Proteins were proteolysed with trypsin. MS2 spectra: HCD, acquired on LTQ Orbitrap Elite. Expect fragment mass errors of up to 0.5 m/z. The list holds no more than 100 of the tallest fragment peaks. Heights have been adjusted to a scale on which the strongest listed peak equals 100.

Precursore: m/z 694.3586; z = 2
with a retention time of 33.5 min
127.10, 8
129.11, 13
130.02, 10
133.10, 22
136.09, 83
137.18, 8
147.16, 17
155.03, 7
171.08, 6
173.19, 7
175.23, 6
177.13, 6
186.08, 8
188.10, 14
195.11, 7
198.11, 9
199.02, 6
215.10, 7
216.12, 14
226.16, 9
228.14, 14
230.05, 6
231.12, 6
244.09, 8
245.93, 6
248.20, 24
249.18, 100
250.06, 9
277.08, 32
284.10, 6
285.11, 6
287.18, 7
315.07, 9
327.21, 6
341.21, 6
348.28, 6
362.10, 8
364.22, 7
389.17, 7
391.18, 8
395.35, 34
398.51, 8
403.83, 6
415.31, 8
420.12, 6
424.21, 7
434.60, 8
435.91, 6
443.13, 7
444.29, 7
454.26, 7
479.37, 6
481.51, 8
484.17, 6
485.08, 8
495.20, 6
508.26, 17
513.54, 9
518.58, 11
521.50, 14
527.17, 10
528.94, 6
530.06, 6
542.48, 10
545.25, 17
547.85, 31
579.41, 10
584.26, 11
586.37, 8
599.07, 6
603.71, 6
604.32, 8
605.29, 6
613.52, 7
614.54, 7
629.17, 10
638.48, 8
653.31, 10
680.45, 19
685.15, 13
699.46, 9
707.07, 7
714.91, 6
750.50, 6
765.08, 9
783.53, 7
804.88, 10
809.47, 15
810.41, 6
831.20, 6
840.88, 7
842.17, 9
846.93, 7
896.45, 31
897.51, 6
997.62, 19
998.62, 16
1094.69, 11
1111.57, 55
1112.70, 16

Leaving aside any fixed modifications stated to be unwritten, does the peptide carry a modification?
None.

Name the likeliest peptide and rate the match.
- YLNTSETAIFTK - 0.99

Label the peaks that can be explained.
249.18 (a2), 1111.57 (y10), 395.35 (y3), 277.08 (b2), 896.45 (y8), 248.20 (y2), 680.45 (y6), 997.62 (y9), 508.26 (y4), 147.16 (y1), 1112.70 (y10 isotope), 809.47 (y7 or b7), 129.11 (y1-H2O), 579.41 (y5 or b5), 391.18 (b3), 897.51 (y8 isotope)

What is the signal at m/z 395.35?
The peak at m/z 395.35 belongs to y3, i.e. the last 3 residues (FTK), charge 1+.

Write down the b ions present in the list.
b2 and b3.